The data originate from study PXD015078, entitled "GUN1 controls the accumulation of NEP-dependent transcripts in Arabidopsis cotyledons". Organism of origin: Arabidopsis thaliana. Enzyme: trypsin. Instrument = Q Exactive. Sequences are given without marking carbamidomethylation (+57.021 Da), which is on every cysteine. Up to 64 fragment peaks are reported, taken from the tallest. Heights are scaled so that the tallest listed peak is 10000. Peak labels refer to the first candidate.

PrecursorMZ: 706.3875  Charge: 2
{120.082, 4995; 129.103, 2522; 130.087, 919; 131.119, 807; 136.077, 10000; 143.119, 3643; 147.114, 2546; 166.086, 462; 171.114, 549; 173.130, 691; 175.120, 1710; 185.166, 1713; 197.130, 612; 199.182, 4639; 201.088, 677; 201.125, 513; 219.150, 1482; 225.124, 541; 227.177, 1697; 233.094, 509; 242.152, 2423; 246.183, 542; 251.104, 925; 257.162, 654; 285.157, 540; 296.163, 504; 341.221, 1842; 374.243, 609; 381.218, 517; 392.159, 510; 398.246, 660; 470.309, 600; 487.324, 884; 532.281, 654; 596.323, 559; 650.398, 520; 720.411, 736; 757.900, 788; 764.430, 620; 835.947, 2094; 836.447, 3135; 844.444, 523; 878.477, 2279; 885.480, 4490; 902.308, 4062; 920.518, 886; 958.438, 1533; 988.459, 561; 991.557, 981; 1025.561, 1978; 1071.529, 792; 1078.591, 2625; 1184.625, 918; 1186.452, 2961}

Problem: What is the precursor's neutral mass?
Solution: Result 1410.760 Da; calc: (m/z − 1.00728) × 2.

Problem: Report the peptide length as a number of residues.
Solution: Length: 12 residues.

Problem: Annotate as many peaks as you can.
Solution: y1 = 147.114; y2 = 246.183; y3 = 374.243; y4 = 487.324; y5 = 650.398; y6 = 764.430; y7 = 878.477; y8 = 991.557; y9 = 1078.591; b2 = 171.114; y1-H2O = 129.103; y1-NH3 = 130.087; y4-NH3 = 470.309; a2 = 143.119; int(LQV) = 341.221; int(NNY) = 392.159; imm Y = 136.077

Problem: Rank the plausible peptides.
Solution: GIYSLNNYLQVK
Match confidence: 99%

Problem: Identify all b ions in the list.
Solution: b2.